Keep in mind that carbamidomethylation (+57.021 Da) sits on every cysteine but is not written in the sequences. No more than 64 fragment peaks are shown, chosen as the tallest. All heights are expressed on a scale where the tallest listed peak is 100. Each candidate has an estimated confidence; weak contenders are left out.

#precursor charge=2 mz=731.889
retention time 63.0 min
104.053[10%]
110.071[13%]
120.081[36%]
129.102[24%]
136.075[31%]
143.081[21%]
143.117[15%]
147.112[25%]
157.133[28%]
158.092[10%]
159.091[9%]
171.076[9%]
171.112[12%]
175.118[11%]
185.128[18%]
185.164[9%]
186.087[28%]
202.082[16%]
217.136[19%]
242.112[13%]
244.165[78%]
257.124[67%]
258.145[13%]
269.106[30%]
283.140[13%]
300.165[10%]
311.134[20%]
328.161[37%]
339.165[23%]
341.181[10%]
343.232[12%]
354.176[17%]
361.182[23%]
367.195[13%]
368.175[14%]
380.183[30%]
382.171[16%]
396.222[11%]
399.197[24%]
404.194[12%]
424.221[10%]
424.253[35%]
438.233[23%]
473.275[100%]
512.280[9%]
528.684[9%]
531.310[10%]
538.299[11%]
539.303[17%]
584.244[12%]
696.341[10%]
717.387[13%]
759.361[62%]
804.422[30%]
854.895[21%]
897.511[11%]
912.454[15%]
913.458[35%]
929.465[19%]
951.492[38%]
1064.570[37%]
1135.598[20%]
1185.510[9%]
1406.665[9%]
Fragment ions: y1 +K (147.11) | y2 +P (244.17) | y3 +V (343.23) | y5 +ST (531.31) | y6 +W (717.39) | y7 +S (804.42) | y8 +F (951.49) | y9 +L (1064.57) | y10 +A (1135.60) | b2 +AA (143.08) | b3 +N (257.12) | b4 +A (328.16) | b5 +A (399.20) | b6 +L (512.28) | y1-18 (129.10) | b4-17 (311.13) | b5-17 (382.17) | a4 (300.17) | immonium F (120.08) | immonium W (159.09)
Proposed peptide: AANAALFSWSTVPK
How sure: high
PTMs: none
Elemental formula: C68H103N17O19
Calculated monoisotopic mass: 1461.7616 Da
Intensity explained: 38%
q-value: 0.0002
Observed mass: 1461.763 Da
Stretches of unproven order: S10-T11

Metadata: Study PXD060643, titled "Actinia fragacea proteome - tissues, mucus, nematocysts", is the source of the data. The analysed material came from Actinia fragacea. Peptides were produced with trypsin as the protease. Acquisition was done on Q Exactive HF.